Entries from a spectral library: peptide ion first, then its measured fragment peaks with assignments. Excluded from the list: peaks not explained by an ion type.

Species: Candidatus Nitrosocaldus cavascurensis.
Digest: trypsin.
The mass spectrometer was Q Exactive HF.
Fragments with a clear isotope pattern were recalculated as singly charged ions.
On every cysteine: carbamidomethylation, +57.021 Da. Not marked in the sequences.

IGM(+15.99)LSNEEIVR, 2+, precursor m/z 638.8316
846.430	100 y_7
959.514	63 y_8
759.398	33 y_6
318.148	32 b_3
1099.574	29 y_10-64
1163.573	17 y_10
205.064	16 int GM(+15.99)
175.119	16 y_1
1042.551	13 y_9-64
516.314	12 y_4
171.113	12 b_2
233.132	11 int M(+15.99)L-28
645.356	11 y_5
387.271	9 y_3
274.187	8 y_2
261.126	6 int M(+15.99)L
1106.546	6 y_9
254.149	5 b_3-64
828.417	4 y_7-18
405.180	3 int GM(+15.99)LS
143.118	3 a_2
742.371	3 y_6-17
942.493	3 y_8-17
941.499	3 y_8-18
829.406	3 y_7-17
454.266	2 b_5-64
545.266	2 y_9-17^2
630.319	2 parent-17^2
Match confidence: firm, 99%